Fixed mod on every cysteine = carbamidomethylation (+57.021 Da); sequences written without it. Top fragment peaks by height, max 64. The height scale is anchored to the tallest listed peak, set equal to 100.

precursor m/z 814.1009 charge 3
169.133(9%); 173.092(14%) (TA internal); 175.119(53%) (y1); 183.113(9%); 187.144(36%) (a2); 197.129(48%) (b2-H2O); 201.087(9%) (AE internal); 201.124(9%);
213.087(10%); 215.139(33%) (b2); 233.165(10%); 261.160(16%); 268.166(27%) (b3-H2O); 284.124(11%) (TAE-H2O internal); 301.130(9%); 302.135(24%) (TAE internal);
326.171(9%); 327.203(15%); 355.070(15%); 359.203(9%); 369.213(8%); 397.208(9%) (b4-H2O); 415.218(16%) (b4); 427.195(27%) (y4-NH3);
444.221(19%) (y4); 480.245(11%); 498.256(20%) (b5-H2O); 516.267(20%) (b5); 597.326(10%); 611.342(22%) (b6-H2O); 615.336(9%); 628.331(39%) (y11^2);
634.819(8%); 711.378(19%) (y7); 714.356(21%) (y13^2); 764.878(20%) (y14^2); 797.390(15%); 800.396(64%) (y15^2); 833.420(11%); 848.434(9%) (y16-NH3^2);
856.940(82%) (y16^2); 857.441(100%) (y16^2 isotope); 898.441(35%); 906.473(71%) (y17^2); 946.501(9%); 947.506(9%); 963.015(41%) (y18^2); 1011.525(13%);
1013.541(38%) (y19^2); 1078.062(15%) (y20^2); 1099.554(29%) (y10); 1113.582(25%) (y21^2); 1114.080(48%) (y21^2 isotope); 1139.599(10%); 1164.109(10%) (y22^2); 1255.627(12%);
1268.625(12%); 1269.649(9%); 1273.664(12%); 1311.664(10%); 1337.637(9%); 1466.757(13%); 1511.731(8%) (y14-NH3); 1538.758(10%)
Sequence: LTAETLVIATGDRPQYPGIPGDR
Estimated probability: 0.99
Competing matches: nothing close
Molecular formula: C107H174N30O35; Calculated monoisotopic mass: 2439.2758 Da; Intensity explained: 74%; Bond coverage: 15 of 22; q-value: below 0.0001; From protein: Thioredoxin reductase 1, cytoplasmic (LOC127358961, A0A8P4K6V0); Protein positions: 161-183; Precursor neutral mass: 2439.281 Da

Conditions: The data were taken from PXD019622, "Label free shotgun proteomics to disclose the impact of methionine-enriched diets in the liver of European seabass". Organism(s): Dicentrarchus labrax. European seabass juveniles were fed plant-based diets with four dietary methionine levels (0.77%, 1%, 1.36% and 1.66% w/w; 1% is the reference diet) for 85 days in triplicate tanks. Liver proteomes of three fish per tank (nine per diet) were compared by label-free shotgun proteomics to assess the hepatic response to methionine supplementation. Conditions of this sample: material: liver; time: 85 days of feeding. Digestion was done with trypsin. Run on Q Exactive.